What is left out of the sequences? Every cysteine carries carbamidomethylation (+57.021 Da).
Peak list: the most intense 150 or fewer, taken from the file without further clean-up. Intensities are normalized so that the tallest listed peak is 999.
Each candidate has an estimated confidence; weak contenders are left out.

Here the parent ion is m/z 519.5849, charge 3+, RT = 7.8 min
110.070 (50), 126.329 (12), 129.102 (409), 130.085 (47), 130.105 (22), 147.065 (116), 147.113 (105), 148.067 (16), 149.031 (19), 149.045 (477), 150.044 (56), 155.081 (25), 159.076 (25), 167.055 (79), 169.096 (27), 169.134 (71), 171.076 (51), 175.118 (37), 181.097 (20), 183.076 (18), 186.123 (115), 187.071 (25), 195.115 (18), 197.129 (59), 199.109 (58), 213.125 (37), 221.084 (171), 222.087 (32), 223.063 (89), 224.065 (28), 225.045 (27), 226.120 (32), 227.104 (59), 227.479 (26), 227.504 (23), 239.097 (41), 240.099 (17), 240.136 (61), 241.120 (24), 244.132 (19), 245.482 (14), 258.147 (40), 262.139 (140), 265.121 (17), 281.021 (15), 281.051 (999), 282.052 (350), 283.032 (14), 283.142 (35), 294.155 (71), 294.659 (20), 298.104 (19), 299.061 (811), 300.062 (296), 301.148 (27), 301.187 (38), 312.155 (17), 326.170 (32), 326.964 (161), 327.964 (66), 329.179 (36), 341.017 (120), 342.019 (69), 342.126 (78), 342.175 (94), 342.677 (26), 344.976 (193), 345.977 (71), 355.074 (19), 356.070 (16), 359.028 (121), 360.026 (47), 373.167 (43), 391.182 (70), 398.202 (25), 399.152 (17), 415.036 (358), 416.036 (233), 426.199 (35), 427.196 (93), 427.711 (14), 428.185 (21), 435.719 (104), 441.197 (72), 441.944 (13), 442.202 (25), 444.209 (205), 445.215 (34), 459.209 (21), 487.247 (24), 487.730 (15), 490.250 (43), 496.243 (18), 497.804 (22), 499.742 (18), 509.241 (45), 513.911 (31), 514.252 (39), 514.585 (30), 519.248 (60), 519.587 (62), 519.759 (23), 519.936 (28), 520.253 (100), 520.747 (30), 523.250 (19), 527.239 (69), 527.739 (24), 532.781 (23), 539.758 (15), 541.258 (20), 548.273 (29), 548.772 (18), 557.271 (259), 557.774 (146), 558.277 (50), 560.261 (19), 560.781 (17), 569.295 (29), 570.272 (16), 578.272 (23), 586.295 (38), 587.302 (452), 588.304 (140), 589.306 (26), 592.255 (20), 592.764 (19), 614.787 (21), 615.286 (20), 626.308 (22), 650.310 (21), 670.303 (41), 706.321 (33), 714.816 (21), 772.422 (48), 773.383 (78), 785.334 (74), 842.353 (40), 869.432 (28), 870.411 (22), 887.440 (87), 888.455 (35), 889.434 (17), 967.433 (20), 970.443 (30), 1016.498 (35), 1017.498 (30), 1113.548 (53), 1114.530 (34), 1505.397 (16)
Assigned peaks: [(587.302, "y5"), (129.102, "y1-H2O"), (557.271, "y10²⁺"), (444.209, "b4"), (557.774, "y10²⁺ iso1"), (588.304, "y5 iso1"), (262.139, "y2"), (147.113, "y1"), (435.719, "y8-NH3²⁺"), (887.440, "y8"), (342.126, "int. DPE"), (785.334, "b7"), (441.197, "int. PVED"), (294.155, "y5²⁺"), (391.182, "y3"), (519.587, "parent³⁺"), (240.136, "b2-H2O"), (1113.548, "y10"), (558.277, "y10²⁺ iso2"), (772.422, "y7"), (130.085, "y1-NH3"), (373.167, "y3-H2O"), (490.250, "y4"), (670.303, "b6"), (842.353, "b8"), (258.147, "b2"), (301.187, "a3"), (329.179, "b3"), (426.199, "b4-H2O"), (1016.498, "y9"), (445.215, "b4 iso1"), (706.321, "y13-NH3²⁺"), (326.170, "int. PVE"), (513.911, "parent-NH3³⁺"), (970.443, "b9"), (1017.498, "y9 iso1"), (569.295, "y5-H2O"), (548.273, "y10-H2O²⁺"), (869.432, "y8-H2O"), (301.148, "int. DGK"), (589.306, "y5 iso2"), (442.202, "int. PVED iso1"), (398.202, "int. DGKP"), (241.120, "b2-NH3"), (130.105, "y1-H2O iso1"), (870.411, "y8-NH3"), (714.816, "y13²⁺"), (650.310, "y12²⁺"), (614.787, "y11²⁺"), (541.258, "b5"), (615.286, "y11²⁺ iso1"), (294.659, "y5²⁺ iso1"), (523.250, "b5-H2O"), (244.132, "y2-H2O"), (548.772, "y10-H2O²⁺ iso1"), (499.742, "y9-H2O²⁺"), (399.152, "int. PEDG"), (312.155, "b3-NH3"), (570.272, "y5-NH3")]
Best hit: KEADPEDGKPVEDK
Probability: 0.99
Calculated mass: 1555.7366 Da
Error: -2.4 ppm
Intensity explained: 34%
Bond coverage: 13 of 13
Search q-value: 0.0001
Residues whose order the peaks leave open: none

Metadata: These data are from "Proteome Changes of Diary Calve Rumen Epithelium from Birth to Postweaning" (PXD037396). In terms of species, the sample is from Bos taurus. Experimental condition: strain: Holstein; material: rumen epithelium. The digestion used trypsin. The instrument was Q Exactive HF, and the fragmentation method was HCD.